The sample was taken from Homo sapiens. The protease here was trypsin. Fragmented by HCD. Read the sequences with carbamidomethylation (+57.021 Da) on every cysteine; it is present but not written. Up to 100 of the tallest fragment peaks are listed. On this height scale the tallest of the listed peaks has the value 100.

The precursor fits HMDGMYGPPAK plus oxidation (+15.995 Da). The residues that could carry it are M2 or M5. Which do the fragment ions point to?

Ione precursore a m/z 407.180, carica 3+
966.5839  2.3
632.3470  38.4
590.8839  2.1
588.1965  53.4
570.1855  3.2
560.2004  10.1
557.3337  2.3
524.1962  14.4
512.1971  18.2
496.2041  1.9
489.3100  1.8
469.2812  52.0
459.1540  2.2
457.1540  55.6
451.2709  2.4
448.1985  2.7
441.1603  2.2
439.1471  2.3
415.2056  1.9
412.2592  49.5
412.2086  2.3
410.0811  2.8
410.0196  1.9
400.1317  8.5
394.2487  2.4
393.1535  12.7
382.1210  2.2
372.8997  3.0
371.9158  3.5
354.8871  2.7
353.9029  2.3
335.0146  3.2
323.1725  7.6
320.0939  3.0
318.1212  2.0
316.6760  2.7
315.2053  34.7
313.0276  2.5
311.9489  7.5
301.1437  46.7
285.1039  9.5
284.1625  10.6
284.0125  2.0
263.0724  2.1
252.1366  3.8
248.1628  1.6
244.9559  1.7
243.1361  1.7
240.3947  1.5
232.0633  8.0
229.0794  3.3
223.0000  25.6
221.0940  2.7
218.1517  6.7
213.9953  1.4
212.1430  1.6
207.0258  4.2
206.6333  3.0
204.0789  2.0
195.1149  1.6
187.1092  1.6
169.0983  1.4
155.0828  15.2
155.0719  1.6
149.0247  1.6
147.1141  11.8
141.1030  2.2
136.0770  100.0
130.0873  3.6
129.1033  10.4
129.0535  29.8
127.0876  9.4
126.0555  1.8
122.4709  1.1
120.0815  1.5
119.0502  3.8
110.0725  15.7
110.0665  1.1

Looking at b2 at 285.1039, b3 at 400.1317 and b4 at 457.1540, the match is with M2, not with M5. The modification lies on M2, hence HM[+15.9949]DGMYGPPAK.

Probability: 99%
Fragment assignments:
147.1141: y1
218.1517: y2
315.2053: y3
412.2592: y4
206.6333: y4^2
469.2812: y5
632.3470: y6
316.6760: y6^2
285.1039: b2
400.1317: b3
457.1540: b4
229.0794: b4^2
588.1965: b5
129.1033: y1-H2O
130.0873: y1-NH3
394.2487: y4-H2O
382.1210: b3-H2O
393.1535: b4-CH4SO
439.1471: b4-H2O
524.1962: b5-CH4SO
570.1855: b5-H2O
560.2004: a5
127.0876: GP-CO internal
141.1030: PA-CO internal
155.0828: GP internal
169.0983: PA internal
195.1149: PP internal
221.0940: YG internal
252.1366: GPP internal
263.0724: M[+15.9949]D internal
320.0939: M[+15.9949]DG internal
323.1725: GPPA internal
110.0725: imm. H
136.0770: imm. Y